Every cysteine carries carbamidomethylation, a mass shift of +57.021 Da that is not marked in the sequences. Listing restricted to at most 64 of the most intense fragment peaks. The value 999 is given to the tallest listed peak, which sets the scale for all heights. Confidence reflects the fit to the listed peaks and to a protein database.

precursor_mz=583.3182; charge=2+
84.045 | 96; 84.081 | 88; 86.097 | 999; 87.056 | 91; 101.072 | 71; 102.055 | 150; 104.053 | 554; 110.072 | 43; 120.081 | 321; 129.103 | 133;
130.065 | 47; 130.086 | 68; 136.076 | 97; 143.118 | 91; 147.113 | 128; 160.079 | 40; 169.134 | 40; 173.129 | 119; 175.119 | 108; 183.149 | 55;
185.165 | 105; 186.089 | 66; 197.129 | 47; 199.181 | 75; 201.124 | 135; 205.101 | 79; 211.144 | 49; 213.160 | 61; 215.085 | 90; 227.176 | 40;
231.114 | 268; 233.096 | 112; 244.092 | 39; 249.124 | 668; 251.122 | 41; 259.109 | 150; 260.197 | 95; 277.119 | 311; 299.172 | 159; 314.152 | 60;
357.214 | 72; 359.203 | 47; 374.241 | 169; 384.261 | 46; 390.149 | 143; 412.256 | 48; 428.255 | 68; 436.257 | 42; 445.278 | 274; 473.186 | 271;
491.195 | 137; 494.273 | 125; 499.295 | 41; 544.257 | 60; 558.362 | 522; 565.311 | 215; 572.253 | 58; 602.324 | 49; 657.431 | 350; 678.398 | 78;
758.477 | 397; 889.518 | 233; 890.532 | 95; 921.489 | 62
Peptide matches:
1. EFMTVLANLK	99%
Modified residues: none
Formula: C53H88N12O15S
Theoretical neutral mass: 1164.6213 Da
Explained intensity: 75%
Bonds covered: 8 of 9
Protein: Laminin subunit alpha-2 (LAMA2, P24043)
Location: 673-682
Species: Homo sapiens
Neutral mass: 1164.622 Da
Residues the ladder does not order: E1-F2
Assigned peaks: 86.097 (immonium L/I) | 249.124 (a2) | 104.053 (immonium M) | 558.362 (y5) | 758.477 (y7) | 657.431 (y6) | 120.081 (immonium F) | 277.119 (b2) | 445.278 (y4) | 889.518 (y8) | 374.241 (y3) | 299.172 (internal-LAN) | 102.055 (a1) | 259.109 (b2-H2O) | 390.149 (b3-H2O) | 491.195 (b4-H2O) | 201.124 (internal-TV) | 129.103 (y1-H2O) | 147.113 (y1) | 173.129 (internal-TV-CO) | 233.096 (internal-MT) | 185.165 (internal-VL-CO) | 84.045 (immonium E-H2O) | 260.197 (y2) | 87.056 (immonium N) | 215.085 (internal-MT-H2O) | 84.081 (immonium K-NH3) | 205.101 (internal-MT-CO) | 357.214 (y3-NH3) | 130.086 (y1-NH3) | 428.255 (y4-NH3) | 186.089 (internal-AN) | 213.160 (internal-VL) | 412.256 (internal-LANL) | 436.257 (y8-H2O++)

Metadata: The sample was sourced from Homo sapiens. For digestion, trypsin was used. MS2 fragmentation method: HCD.